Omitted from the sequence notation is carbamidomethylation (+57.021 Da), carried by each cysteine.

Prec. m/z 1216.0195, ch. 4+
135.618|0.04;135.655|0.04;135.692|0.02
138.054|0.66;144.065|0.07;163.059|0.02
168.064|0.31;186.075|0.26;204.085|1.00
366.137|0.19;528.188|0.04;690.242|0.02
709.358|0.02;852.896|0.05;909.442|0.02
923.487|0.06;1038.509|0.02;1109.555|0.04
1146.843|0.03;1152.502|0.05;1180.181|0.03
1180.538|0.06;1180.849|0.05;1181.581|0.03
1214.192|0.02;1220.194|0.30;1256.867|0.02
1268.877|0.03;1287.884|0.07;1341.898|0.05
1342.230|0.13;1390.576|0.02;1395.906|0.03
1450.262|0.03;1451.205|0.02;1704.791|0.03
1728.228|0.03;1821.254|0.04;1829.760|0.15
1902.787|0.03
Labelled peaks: none
Sequence: no confident match

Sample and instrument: The specimen is from Homo sapiens. Proteolytic enzyme: trypsin. Spectra were acquired by HCD fragmentation; the instrument was Q Exactive.